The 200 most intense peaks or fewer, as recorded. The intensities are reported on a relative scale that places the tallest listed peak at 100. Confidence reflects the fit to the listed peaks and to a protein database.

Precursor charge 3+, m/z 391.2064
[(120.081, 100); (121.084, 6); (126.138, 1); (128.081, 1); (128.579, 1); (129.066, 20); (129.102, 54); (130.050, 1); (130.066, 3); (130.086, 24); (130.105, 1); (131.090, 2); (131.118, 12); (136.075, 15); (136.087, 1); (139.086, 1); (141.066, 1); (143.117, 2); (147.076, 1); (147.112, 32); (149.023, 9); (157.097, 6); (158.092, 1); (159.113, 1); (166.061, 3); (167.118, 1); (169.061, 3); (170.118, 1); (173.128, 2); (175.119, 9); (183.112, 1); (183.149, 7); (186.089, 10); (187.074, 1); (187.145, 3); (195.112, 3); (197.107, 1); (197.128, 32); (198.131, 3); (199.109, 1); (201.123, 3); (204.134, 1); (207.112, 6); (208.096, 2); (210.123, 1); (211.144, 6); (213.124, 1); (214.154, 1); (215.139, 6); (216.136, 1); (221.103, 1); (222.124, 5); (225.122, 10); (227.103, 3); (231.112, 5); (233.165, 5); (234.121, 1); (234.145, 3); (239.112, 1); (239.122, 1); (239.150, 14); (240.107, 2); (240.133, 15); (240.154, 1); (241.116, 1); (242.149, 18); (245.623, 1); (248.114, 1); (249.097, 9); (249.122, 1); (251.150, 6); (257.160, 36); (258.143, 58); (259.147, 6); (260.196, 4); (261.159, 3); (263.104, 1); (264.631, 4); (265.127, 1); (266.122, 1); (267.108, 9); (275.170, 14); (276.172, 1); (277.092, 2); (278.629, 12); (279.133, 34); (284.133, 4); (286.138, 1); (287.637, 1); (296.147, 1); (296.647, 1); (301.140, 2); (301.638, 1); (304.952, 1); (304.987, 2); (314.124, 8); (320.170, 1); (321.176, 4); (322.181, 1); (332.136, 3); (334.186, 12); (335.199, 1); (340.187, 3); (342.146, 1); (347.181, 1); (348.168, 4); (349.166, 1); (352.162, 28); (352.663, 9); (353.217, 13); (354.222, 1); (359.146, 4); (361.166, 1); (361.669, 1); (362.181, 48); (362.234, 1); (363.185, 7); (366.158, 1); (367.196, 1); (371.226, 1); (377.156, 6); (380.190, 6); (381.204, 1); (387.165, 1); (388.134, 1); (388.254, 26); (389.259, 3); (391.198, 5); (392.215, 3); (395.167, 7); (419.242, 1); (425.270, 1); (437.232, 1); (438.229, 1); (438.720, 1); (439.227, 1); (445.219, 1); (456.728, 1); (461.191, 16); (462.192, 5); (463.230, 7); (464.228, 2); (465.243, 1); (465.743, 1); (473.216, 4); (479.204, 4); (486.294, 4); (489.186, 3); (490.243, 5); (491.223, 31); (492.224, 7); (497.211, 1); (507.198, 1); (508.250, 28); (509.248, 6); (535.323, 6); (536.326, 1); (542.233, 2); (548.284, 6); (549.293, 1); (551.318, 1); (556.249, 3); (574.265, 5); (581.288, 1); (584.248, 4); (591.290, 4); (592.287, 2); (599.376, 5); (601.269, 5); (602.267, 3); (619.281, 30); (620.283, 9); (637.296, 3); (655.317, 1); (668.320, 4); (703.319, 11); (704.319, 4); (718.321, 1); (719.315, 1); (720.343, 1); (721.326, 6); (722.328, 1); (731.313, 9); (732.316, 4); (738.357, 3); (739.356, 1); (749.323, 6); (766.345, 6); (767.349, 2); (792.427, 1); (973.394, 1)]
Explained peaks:
120.081: immonium F
121.084: immonium F isotope
129.102: y1-H2O
130.086: y1-NH3
131.090: y1-NH3 isotope
147.112: y1
215.139: a2
225.122: b2-H2O
257.160: y2-H2O
258.143: y2-NH3
259.147: y2-NH3 isotope
275.170: y2
276.172: y2 isotope
362.181: b3-H2O
363.185: b3-H2O isotope
371.226: y3-NH3
377.156: internal HEQ-H2O
380.190: b3
388.254: y3
389.259: y3 isotope
395.167: internal HEQ
456.728: y7-NH3++
465.243: y7++
465.743: y7++ isotope
491.223: b4-H2O
492.224: b4-H2O isotope
508.250: internal IHEQ
535.323: y4
536.326: y4 isotope
542.233: internal HEQF
619.281: b5-H2O
620.283: b5-H2O isotope
637.296: b5
766.345: b6-H2O
767.349: b6-H2O isotope
792.427: y6
Best hit: EIHEQFLQK
Reliability: 0.99
PTMs: none
Chemical formula: C53H82N14O16
Theoretical neutral mass: 1170.6033 Da
Intensity explained: 48%
Bond coverage: 6 of 8
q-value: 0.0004
Taxon: Mus musculus
Stretches of unproven order: E1-I2, E4-Q5

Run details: Species: Mus musculus. Sample details: material: male germ cells; fraction: fraction 1. The proteins were cleaved with trypsin. Instrument used: Q Exactive HF. Fragmentation used: HCD.